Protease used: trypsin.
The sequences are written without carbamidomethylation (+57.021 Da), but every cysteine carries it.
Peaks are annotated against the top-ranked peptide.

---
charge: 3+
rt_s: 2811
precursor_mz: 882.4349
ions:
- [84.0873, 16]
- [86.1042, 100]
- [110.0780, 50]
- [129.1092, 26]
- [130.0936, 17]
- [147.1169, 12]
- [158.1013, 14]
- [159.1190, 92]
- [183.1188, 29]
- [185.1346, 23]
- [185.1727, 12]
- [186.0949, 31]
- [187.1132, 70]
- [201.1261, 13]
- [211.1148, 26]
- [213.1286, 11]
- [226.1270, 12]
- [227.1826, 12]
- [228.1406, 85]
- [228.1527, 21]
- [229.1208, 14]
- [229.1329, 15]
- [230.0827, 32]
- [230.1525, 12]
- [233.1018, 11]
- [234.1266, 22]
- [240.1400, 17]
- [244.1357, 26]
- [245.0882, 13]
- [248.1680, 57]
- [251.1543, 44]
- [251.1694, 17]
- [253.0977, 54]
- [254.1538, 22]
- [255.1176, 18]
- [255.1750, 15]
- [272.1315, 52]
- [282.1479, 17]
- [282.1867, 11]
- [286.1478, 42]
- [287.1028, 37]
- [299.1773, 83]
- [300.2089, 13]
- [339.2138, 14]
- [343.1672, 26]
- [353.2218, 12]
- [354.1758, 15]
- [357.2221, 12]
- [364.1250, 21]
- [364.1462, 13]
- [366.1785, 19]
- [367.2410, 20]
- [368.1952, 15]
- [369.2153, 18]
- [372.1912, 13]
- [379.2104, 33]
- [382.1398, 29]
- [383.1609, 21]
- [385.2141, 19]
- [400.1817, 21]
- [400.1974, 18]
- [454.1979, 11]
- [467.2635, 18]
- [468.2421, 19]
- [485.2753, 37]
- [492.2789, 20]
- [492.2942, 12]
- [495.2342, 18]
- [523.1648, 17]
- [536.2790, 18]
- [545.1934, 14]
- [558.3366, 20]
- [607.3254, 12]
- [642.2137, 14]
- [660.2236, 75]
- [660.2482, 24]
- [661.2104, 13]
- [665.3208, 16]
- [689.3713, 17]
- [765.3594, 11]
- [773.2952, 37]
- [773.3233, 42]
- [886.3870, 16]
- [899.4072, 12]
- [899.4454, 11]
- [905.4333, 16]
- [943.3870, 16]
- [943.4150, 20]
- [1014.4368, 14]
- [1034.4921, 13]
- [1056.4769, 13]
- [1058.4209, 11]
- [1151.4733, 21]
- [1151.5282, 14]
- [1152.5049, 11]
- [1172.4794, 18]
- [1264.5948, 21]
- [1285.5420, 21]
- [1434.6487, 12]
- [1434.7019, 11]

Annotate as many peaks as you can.
  147.1169 y1
  248.1680 y2
  379.2104 y3
  492.2789 y4
  607.3254 y5
  899.4072 y7
  1014.4368 y8
  1151.5282 y9
  1264.5948 y10
  689.3713 y11++
  1434.7019 y12
  187.1132 b2
  485.2753 b5
  230.1525 y2-H2O
  282.1867 b3-H2O
  467.2635 b5-H2O
  468.2421 b5-NH3
  159.1190 a2

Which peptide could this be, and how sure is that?
1) SVLNAIDGVINDGIIHDEYDIMTK (confident)

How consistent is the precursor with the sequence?
The error is -8.5 ppm relative to the theoretical m/z of 882.4424.